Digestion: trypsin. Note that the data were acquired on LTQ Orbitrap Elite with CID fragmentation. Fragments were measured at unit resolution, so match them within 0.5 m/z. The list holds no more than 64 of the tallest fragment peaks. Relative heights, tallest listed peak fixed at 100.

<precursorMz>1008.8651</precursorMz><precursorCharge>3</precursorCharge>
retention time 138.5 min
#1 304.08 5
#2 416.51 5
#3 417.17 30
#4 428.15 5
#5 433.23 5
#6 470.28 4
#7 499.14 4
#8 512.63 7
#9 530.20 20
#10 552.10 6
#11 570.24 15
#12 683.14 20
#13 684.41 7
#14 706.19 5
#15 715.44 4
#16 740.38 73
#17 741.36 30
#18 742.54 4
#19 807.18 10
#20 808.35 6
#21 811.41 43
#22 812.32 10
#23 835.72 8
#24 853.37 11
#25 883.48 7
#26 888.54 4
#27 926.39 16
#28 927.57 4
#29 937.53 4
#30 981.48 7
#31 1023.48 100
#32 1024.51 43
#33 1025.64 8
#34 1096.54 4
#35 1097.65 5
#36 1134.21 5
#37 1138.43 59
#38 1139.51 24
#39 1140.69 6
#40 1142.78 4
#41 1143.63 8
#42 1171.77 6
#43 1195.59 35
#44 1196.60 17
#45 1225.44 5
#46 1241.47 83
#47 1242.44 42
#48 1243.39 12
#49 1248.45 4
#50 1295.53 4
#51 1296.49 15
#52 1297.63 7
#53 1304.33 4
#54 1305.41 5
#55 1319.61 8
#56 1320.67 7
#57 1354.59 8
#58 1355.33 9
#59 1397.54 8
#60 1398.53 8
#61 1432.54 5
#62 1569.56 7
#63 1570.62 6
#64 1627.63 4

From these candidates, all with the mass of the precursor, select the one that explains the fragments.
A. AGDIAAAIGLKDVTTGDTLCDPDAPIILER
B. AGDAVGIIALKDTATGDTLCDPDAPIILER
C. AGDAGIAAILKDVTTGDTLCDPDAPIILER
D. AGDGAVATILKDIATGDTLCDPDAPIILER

A.

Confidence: 0.99
Marked peaks:
y2: 304.08
y3: 417.17
y4: 530.20
y6: 740.38
y7: 811.41
y8: 926.39
y9: 1023.48
y10: 1138.43
y11: 1241.47
y12: 1354.59
y15: 1627.63
y22^2: 1171.77
b5: 428.15
b6: 499.14
b7: 570.24
b8: 683.14
b10: 853.37
b11: 981.48
b12: 1096.54
b13: 1195.59
b14: 1296.49
b15: 1397.54
b7-H2O: 552.10
b19-H2O^2: 883.48
b27-H2O^2: 1295.53
y6 isotope: 741.36
y7 isotope: 812.32
y8 isotope: 927.57
y9 isotope: 1024.51
y10 isotope: 1139.51
b13 isotope: 1196.60
y11 isotope: 1242.44
b14 isotope: 1297.63
b15 isotope: 1398.53